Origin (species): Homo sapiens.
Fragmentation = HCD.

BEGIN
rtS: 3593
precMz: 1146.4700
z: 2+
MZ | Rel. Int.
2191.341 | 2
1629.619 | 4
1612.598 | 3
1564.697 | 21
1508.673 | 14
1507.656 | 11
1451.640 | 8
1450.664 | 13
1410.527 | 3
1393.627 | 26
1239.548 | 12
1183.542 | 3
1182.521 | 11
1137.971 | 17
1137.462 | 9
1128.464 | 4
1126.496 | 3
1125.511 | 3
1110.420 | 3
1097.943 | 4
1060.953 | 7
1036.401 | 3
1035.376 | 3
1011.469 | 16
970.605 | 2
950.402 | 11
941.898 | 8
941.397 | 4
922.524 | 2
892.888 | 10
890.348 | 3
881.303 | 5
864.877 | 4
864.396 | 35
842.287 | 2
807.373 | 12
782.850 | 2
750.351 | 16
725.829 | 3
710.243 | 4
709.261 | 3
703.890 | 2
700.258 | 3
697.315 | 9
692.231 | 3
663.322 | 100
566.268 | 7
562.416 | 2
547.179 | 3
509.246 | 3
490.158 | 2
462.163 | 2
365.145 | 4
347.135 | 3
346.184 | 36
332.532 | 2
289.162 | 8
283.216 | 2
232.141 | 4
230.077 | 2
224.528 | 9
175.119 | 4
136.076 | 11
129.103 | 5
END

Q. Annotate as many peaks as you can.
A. 175.119 = y1+ +R | 232.141 = y2+ +G | 289.162 = y3+ +G | 346.184 = y4+ +G | 509.246 = y5+ +Y | 566.268 = y6+ +G | 663.322 = y7+ +P | 750.351 = y8+ +S | 807.373 = y9+ +G | 864.396 = y10+ +G | 1011.469 = y11+ +F | 1125.511 = y12+ +N | 1182.521 = y13+ +G | 1239.548 = y14+ +G | 1393.627 = y16+ +PG | 697.315 = y16++ | 1450.664 = y17+ +G | 725.829 = y17++ | 1507.656 = y18+ +G | 1564.697 = y19+ +G | 782.850 = y19++ | 892.888 = y21++ +GY | 950.402 = y22++ +N(+0.98) | 230.077 = b3+ +GDG | 842.287 = b9+ | 1110.420 = b13+ | 1629.619 = b19+ | 941.397 = y22-H2O++ | 941.898 = y22-NH3++ | 490.158 = b5-H2O+ | 547.179 = b6-H2O+ | 710.243 = b7-H2O+ | 881.303 = b10-H2O+ | 1035.376 = b12-H2O+ | 1410.527 = b16-H2O+ | 1612.598 = b19-NH3+ | 1137.462 = parent-H2O++ | 1137.971 = parent-NH3++ | 136.076 = imm(Y)

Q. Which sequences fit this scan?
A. GDGYN(+0.98)GYGGGPGGGNFGGSPGYGGGR (firm, 99%)